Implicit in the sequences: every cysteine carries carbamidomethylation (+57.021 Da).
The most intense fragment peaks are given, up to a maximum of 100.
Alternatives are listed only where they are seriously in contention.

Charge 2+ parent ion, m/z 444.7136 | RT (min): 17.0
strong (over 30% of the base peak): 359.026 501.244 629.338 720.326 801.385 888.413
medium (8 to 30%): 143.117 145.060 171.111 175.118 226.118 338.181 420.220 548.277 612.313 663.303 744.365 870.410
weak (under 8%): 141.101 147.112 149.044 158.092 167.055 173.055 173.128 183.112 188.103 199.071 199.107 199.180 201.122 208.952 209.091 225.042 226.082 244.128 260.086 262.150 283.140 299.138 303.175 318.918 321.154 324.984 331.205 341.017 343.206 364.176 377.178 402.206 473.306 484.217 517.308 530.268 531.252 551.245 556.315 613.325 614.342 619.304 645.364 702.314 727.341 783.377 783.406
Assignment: SGDKYYR
Certainty: confident
PTMs: none; Formula: C39H57N11O13; Calculated monoisotopic mass: 887.4137 Da; Cleavages seen: 6 of 6; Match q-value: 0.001; Protein's organism: Homo sapiens; Neutral mass: 887.413 Da; Termini: one end was not made by the enzyme
Annotated peaks:
- 501.244: y3
- 888.413: precursor
- 629.338: y4
- 801.385: y6
- 175.118: y1
- 744.365: y5
- 338.181: y2
- 612.313: y4-NH3
- 145.060: b2
- 244.128: int DK
- 321.154: y2-NH3
- 783.377: y6-H2O
- 158.092: y1-NH3
- 260.086: b3
- 364.176: y5-NH3++
- 551.245: b5
- 727.341: y5-NH3
- 173.055: int GD
- 484.217: y3-NH3

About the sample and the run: Source organism: Homo sapiens. Sample conditions: material: laser-microdissected glomeruli (FFPE kidney biopsy); clinical group: dense deposit disease. The proteins were cleaved with trypsin.